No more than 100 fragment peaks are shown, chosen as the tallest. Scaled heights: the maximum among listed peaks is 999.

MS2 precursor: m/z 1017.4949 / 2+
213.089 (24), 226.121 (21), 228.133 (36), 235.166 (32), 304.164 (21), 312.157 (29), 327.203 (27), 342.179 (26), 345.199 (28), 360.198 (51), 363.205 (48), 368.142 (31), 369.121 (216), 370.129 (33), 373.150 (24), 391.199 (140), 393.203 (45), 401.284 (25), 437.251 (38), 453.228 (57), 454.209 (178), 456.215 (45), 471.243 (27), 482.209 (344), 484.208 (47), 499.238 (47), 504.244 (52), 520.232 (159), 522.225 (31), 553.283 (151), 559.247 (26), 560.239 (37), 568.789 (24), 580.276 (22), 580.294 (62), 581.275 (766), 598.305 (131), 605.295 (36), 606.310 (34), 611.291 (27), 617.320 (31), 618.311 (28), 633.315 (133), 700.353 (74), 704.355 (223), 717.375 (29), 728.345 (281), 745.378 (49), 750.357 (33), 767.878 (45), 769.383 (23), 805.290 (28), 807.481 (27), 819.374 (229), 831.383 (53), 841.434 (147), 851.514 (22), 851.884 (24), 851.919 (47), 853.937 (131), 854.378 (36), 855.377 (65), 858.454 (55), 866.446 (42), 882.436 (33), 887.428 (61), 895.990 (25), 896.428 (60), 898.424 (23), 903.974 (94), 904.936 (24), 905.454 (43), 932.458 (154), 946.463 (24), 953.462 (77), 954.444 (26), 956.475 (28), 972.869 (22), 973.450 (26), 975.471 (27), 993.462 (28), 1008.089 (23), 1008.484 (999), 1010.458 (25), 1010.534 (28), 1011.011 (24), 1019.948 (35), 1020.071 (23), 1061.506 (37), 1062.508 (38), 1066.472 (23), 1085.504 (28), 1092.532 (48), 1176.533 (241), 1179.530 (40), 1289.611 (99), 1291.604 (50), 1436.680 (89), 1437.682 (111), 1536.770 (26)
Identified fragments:
226.121  b2
360.198  y3
368.142  b3-H2O
369.121  b3-NH3
471.243  a4
482.209  b4-NH3
499.238  b4
520.232  y4
580.294  b5-H2O
581.275  b5-NH3
598.305  b5
633.315  y5
704.355  y6
717.375  a6
728.345  b6-NH3
745.378  b6
819.374  y7
841.434  b7-NH3
858.454  b7
896.428  y15-NH3++
904.936  y15++
932.458  y8
953.462  y16++
1008.484  parent-H2O++
1061.506  y9
1062.508  y9 13C
1085.504  b9-NH3
1176.533  y10
1289.611  y11
1436.680  y12
1437.682  y12 13C
Best candidate: QPC[Carbamidomethyl]IVFIDEIDALC[Carbamidomethyl]GQR
Certainty: 99%
Monoisotopic mass: 2032.9710 Da
Mass error: +2.1 ppm
Intensity explained: 63%
Residues the ladder does not order: C3-I4, G15-R17

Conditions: The sample under study is from Adineta vaga. Conditions of this sample: material: whole animal soluble protein extract. Proteins were cut into peptides with trypsin. Mass spectrometer: timsTOF Pro.